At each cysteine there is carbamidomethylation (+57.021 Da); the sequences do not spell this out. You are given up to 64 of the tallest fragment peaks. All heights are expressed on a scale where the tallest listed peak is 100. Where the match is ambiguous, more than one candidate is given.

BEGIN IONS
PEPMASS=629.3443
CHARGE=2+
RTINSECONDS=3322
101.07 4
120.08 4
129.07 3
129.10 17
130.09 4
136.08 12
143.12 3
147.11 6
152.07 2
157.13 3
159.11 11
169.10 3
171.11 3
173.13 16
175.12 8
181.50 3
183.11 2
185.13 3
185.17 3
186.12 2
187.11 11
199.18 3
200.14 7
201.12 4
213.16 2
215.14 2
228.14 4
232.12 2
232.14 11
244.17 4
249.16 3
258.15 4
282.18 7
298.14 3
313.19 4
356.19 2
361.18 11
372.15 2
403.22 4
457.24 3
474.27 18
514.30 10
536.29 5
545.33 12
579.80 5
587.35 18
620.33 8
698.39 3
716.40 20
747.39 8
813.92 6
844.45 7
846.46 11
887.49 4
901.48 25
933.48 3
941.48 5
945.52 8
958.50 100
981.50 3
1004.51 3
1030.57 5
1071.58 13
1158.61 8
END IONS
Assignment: VSIGGQEIIEGR
Est. probability: 0.99
Mods: none
Formula: C53H92N16O19
Calculated monoisotopic mass: 1256.6725 Da
Explained intensity: 67%
Backbone bonds with an ion: 11 of 11
Protein match: SET domain-containing protein (KIW84_070285, A0A9D4ZTF8)
Position in protein: 363-374
Taxon: Pisum sativum
Peaks accounted for: 958.50 y9, 901.48 y8, 716.40 y6, 474.27 y4, 587.35 y5, 173.13 internal-SI-CO, 1071.58 y10, 187.11 b2, 361.18 y3, 232.14 y2, 159.11 a2, 175.12 y1, 1158.61 y11, 620.33 p-H2O++, 282.18 b3-H2O, 844.45 y7, 941.48 y9-NH3, 536.29 y10++, 579.80 y11++, 201.12 internal-SI, 228.14 internal-IGG, 101.07 imm(Q), 258.15 internal-SIG, 171.11 internal-IG, 457.24 y4-NH3, 143.12 internal-IG-CO, 169.10 b2-H2O, 698.39 y6-H2O, 372.15 internal-GGQE, 356.19 internal-IGGQ, 183.11 internal-SI-H2O

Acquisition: organism=Lathyrus oleraceus. Sample conditions: material: chloroplast membrane fraction; extract: sucrose gradient membrane fraction, in-gel tryptic digest. Proteins were proteolysed with trypsin. The instrument used was Orbitrap Eclipse.